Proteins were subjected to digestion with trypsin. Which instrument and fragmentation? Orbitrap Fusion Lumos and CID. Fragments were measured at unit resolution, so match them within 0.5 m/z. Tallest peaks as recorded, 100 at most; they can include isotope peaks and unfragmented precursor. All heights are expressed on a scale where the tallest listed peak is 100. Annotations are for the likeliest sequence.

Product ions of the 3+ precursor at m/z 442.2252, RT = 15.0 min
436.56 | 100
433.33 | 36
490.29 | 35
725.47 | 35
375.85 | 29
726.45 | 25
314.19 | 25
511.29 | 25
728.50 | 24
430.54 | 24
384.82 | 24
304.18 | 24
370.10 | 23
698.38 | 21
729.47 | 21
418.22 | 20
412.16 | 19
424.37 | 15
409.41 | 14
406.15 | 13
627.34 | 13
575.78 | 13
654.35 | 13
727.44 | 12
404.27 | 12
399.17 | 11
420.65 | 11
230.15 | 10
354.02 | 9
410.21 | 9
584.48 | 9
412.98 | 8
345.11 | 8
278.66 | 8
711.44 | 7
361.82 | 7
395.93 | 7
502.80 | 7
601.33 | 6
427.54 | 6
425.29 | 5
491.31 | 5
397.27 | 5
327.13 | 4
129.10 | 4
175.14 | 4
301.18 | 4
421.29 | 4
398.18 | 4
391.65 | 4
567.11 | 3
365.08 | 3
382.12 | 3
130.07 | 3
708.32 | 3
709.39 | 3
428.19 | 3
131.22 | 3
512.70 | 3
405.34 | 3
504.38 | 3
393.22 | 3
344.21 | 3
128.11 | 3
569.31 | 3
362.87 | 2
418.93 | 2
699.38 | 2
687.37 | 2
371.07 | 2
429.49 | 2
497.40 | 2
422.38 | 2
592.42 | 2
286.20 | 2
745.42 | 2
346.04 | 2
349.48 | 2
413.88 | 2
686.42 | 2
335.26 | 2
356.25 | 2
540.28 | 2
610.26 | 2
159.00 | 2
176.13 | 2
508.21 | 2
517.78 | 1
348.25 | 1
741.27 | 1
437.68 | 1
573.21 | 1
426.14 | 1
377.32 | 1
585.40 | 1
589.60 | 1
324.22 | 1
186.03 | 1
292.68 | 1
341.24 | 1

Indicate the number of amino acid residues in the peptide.
The peptide has 9 residues.

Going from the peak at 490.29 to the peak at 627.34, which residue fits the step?
Peak-to-peak difference 137.05; matches histidine (H), residue mass 137.06.

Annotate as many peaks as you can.
mz,ion
436.56,precursor-H2O^3+
433.33,y3
490.29,y4
314.19,y5^2+
511.29,b7^2+
304.18,y2
698.38,b4
418.22,b5^2+
409.41,b5-H2O^2+
627.34,y5
575.78,b8^2+
584.48,b3
491.31,y4 isotope
175.14,y1
301.18,b1
699.38,b4 isotope
585.40,b3 isotope

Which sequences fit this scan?
  [TMT6plex]-APWNHGEER 0.99

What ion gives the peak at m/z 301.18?
m/z 301.18 is identified as b1, representing the first residue (A), charge 1+.

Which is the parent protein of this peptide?
YLP motif-containing protein 1 (YLPM1, P49750), residues 1191 to 1199.